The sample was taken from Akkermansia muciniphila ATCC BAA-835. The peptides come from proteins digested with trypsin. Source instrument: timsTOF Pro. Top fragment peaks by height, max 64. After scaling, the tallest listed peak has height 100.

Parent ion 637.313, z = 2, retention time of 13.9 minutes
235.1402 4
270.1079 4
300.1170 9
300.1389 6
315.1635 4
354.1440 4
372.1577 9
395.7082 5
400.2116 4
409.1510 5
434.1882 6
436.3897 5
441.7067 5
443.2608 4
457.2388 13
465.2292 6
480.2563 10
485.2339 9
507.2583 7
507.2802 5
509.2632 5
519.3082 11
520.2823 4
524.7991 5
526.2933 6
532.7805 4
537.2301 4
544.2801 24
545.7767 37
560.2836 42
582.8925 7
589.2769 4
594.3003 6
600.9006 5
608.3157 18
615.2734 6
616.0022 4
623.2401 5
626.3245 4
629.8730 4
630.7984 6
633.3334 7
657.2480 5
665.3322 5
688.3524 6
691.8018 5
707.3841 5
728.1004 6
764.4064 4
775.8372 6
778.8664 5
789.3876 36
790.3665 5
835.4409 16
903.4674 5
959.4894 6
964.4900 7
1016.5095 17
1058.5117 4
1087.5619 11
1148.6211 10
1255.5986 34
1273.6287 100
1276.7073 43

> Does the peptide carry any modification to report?
The answer is no.

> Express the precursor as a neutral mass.
Computed: 1272.611 Da. Method: (m/z − 1.00728) × 2.

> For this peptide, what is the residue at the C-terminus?
Tyrosine (Y)

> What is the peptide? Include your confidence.
- GEAGGITQHIGAY	near certain, 99%

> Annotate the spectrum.
y5	560.2836
y6	688.3524
y7	789.3876
y9	959.4894
y9++	480.2563
y10	1016.5095
y11	1087.5619
y11++	544.2801
b5	372.1577
b6	485.2339
b10	964.4900
b5-H2O	354.1440
a6	457.2388

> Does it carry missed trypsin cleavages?
No missed sites.

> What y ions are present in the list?
y5, y6, y7, y9, y10 and y11.